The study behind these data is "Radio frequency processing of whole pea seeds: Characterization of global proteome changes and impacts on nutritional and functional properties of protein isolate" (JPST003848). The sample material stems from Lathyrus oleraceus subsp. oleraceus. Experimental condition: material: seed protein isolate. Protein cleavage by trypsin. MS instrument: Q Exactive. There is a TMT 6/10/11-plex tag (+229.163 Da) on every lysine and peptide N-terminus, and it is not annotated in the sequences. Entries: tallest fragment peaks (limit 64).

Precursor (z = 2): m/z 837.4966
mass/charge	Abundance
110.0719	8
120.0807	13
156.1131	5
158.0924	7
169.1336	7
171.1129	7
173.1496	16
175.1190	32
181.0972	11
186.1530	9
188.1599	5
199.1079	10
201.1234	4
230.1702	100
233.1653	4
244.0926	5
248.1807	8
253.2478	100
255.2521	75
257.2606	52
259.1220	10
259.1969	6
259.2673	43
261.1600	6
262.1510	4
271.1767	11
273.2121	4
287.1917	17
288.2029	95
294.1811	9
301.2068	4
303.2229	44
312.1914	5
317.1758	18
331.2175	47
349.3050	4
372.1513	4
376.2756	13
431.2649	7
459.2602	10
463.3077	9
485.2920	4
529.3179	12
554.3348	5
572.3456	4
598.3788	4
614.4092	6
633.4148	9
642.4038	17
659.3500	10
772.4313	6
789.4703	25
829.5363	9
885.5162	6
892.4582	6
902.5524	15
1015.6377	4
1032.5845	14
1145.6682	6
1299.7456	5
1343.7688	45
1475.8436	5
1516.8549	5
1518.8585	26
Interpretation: TPTIFLLGAQDLR
Certainty: 99%
Theoretical neutral mass: 1672.9715 Da
Share of listed intensity explained: 51%
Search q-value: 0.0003
Precursor neutral mass: 1672.979 Da
Order taken from the database: P2-T3, G8-D11
Peak annotations: 175.1190 [y1 +R], 288.2029 [y2 +L], 659.3500 [y6], 772.4313 [y7 +L], 885.5162 [y8 +L], 1032.5845 [y9 +F], 1145.6682 [y10 +I], 1343.7688 [y12 +PT], 331.2175 [b1 +T], 529.3179 [b3 +PT], 642.4038 [b4 +I], 789.4703 [b5 +F], 902.5524 [b6 +L], 1015.6377 [b7 +L], 158.0924 [y1-NH3], 271.1767 [y2-NH3], 303.2229 [a1], 614.4092 [a4], 294.1811 [int PTI-H2O], 312.1914 [int PTI], 372.1513 [int GAQD], 431.2649 [int FLLG], 459.2602 [int PTIF], 572.3456 [int PTIFL], 120.0807 [imm. F], 230.1702 [cleaved tag]